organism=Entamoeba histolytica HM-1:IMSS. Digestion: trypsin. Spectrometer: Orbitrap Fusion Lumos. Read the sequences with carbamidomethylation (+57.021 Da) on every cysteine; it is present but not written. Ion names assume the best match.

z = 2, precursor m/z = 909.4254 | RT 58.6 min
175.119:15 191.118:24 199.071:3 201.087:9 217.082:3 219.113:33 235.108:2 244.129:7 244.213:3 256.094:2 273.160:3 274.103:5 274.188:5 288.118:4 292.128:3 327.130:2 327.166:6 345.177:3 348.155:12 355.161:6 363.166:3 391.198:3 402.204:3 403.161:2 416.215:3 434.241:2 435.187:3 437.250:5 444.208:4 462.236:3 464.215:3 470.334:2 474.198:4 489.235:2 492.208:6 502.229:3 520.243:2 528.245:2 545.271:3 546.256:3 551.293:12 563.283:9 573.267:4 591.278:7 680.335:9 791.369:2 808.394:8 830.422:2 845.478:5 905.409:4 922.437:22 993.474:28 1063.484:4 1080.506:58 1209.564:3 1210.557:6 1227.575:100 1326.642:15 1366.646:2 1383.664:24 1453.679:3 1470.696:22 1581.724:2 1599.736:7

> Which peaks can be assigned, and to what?
y1 (175.119) | a2 (191.118) | int ES-H2O (199.071) | int AE (201.087) | int ES (217.082) | b2 (219.113) | int FS (235.108) | int SGV (244.129) | int ESG-H2O (256.094) | int ESG (274.103) | y2 (274.188) | int AES (288.118) | b3 (348.155) | int SGVF (391.198) | b4 (435.187) | y3 (437.250) | a5 (464.215) | b5-H2O (474.198) | b5 (492.208) | y4 (551.293) | a6 (563.283) | b6-H2O (573.267) | b6 (591.278) | y5 (680.335) | y6-NH3 (791.369) | y6 (808.394) | y7-NH3 (905.409) | y7 (922.437) | y8 (993.474) | y9-NH3 (1063.484) | y9 (1080.506) | y10-H2O (1209.564) | y10-NH3 (1210.557) | y10 (1227.575) | y11 (1326.642) | y12-NH3 (1366.646) | y12 (1383.664) | y13-NH3 (1453.679) | y13 (1470.696) | y14-H2O (1581.724) | y14 (1599.736)

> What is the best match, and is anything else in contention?
FAESGVFSANQENYVR 0.99

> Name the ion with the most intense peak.
m/z 1227.575 = y10; the last 10 residues (FSANQENYVR), charge 1+.